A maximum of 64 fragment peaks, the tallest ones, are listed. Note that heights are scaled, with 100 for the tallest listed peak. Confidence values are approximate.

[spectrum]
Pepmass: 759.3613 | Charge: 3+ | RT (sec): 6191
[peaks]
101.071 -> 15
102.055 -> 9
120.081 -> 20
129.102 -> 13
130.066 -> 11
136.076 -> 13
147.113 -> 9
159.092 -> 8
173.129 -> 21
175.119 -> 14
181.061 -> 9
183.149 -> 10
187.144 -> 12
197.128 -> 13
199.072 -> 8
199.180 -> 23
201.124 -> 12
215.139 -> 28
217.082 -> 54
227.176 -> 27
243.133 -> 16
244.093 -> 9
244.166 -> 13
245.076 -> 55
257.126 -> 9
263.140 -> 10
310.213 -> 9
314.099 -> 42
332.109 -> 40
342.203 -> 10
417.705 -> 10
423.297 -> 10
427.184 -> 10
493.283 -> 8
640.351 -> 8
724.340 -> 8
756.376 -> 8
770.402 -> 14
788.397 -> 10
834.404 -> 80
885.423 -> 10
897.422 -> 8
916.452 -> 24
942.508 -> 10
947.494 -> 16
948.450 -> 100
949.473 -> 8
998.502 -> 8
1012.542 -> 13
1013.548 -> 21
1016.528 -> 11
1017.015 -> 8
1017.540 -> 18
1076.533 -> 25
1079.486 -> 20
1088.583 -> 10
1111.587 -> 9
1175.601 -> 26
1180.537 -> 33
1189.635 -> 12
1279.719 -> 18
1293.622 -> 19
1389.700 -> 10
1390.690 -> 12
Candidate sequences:
* DESLGAQWDVVEIPEDM[+15.9949]KAK [0.99]
Elemental formula: C98H154N24O36S; Monoisotopic mass: 2275.0678 Da; Precursor error: -2.5 ppm; Bonds covered: 11 of 19; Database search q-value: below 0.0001; Precursor neutral mass: 2275.062 Da; Order not shown by the fragments: D1-E2, G5-Q7, D9-V10, P14-D16, M17-A19
Labelled peaks:
mz,ion
147.113,y1
493.283,y4
834.404,y7
417.705,y7^2
947.494,y8
1076.533,y9
1175.601,y10
1389.700,y12
788.397,y13^2
916.452,y16^2
245.076,b2
332.109,b3
129.102,y1-18
201.124,y2-17
770.402,y7-64
314.099,b3-18
427.184,b4-18
217.082,a2
257.126,GAQ internal
342.203,VEI internal
101.071,imm Q
102.055,imm E
159.092,imm W

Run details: Proteins were subjected to digestion with trypsin. Peptides were fragmented with HCD and the spectra were recorded on Orbitrap Exploris 480.